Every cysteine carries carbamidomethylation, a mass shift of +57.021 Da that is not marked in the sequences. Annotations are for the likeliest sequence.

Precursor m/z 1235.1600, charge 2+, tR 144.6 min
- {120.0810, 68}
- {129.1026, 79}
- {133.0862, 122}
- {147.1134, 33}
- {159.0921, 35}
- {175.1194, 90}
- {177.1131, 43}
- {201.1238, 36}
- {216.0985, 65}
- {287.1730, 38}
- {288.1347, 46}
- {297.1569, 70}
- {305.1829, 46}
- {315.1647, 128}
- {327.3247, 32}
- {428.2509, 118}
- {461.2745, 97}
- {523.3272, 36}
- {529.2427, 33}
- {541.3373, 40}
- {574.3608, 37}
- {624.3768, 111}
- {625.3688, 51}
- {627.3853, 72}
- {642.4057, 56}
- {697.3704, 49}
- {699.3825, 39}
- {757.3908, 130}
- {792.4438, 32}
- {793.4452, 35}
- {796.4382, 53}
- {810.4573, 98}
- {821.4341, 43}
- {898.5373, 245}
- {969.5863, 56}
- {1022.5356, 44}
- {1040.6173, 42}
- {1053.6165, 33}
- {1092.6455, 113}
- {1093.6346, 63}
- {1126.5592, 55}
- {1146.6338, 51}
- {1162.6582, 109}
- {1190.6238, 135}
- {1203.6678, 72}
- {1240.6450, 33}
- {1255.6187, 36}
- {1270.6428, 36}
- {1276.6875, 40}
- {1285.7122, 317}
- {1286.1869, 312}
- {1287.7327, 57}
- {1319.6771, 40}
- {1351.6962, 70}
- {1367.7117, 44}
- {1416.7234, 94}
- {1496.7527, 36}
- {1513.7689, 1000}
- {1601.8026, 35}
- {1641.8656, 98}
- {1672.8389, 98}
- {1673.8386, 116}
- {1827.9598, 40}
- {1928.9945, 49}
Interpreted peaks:
mz,ion
175.1194,y1
796.4382,y6
1022.5356,y8
1190.6238,y10
1319.6771,y11
1416.7234,y12
1513.7689,y13
757.3908,y13++
1641.8656,y14
821.4341,y14++
1827.9598,y15
1928.9945,y16
216.0985,b2
315.1647,b3
428.2509,b4
541.3373,b5
1053.6165,b9
1496.7527,y13-NH3
297.1569,b3-H2O
523.3272,b5-H2O
624.3768,b6-H2O
810.4573,b7-H2O
287.1730,a3
201.1238,int TV
288.1347,int TW
120.0810,imm. F
159.0921,imm. W
Putative IDs:
  NTVLLTWKPPEPAPETPFIYR [99%]
Matched intensity: 49% | Backbone bonds with an ion: 13 of 20 | Source protein: Obscurin-like protein 1 (OBSL1, O75147) | Position in protein: 532-552 | Precursor neutral mass: 2468.305 Da | Stretches of unproven order: N1-T2, P12-A13, P14-E15, T16-Y20

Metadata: Sampled organism(s): Homo sapiens. The proteins had been digested by trypsin. For these spectra the fragmentation method was HCD.